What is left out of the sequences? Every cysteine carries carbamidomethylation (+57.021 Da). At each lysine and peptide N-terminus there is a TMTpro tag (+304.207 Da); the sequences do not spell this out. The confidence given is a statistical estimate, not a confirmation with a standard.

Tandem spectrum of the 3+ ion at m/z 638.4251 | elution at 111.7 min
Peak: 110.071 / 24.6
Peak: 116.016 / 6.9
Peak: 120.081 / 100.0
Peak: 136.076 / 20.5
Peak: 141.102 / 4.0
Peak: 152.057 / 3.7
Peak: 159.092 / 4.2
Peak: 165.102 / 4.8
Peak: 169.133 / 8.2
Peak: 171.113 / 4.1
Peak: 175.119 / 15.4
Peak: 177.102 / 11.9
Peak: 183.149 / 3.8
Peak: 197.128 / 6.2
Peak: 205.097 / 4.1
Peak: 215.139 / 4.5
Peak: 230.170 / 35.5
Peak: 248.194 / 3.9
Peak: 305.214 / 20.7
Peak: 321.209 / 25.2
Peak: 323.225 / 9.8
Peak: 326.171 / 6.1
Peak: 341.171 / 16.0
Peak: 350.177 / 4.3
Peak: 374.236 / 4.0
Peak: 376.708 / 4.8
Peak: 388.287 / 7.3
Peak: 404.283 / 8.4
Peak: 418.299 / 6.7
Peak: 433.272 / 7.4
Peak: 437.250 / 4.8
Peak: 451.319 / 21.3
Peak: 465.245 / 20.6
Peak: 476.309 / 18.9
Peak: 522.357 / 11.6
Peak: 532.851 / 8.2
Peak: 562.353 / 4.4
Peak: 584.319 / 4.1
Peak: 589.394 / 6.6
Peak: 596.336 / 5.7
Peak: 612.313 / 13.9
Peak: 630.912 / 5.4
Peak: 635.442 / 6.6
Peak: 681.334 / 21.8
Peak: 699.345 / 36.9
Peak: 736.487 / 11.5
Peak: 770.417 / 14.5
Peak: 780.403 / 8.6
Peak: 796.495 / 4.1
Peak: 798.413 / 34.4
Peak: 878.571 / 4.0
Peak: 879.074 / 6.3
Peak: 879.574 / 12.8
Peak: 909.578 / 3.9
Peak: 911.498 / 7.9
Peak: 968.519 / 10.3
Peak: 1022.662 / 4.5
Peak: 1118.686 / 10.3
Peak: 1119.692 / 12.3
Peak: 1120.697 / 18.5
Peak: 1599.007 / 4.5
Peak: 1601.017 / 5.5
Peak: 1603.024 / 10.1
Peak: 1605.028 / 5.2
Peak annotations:
451.319,y1+
305.214,intact tag
476.309,b3++
522.357,y2+
736.487,y4+
404.283,b1+
532.851,b4++
589.394,b5++
635.442,y3+
630.912,b6-H2O++
Candidate: VKDLLTLAK
Assignment confidence: strong
Alternative assignments: none close
Intensity explained: 16% | Protein's organism: Homo sapiens | Neutral mass: 1912.253 Da

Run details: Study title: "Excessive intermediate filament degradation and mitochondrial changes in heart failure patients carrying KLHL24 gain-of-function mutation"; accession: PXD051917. The sample analysed here came from Homo sapiens. Proteolysis was carried out with trypsin. Spectra were acquired by HCD fragmentation; the instrument was Orbitrap Exploris 480.